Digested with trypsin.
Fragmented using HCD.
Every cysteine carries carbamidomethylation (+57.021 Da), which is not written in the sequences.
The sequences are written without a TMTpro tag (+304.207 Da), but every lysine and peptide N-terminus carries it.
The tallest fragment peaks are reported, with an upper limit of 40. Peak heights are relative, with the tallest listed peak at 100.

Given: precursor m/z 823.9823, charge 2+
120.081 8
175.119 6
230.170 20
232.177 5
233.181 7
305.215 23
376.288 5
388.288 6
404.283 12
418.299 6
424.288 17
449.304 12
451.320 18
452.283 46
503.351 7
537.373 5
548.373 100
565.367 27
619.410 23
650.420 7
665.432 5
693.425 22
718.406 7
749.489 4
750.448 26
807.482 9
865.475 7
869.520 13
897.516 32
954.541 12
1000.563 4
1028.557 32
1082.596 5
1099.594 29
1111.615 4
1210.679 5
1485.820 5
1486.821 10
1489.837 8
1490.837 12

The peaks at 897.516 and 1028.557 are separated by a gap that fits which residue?
A residue mass of 131.040, that of methionine (M), matches the observed gap of 131.041.

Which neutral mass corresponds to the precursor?
1645.950 Da, found by subtracting 1.00728 from the m/z and multiplying the difference by 2.

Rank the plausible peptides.
FLQGFMAPK
Confidence in the match: 0.99
Alternative assignments: none

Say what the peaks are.
120.081	imm. F
305.215	intact tag
424.288	a(1)
451.320	y(1)
452.283	b(1)
537.373	a(2)
548.373	y(2)
565.367	b(2)
619.410	y(3)
665.432	a(3)
693.425	b(3)
750.448	b(4)
869.520	a(5)
897.516	b(5)
954.541	y(6)
1000.563	a(6)
1028.557	b(6)
1082.596	y(7)
1099.594	b(7)

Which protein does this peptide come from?
Tyrosine-protein kinase BAZ1B (BAZ1B, Q9UIG0, Homo sapiens), residues 1108 to 1116.

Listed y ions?
y1, y2, y3, y6 and y7.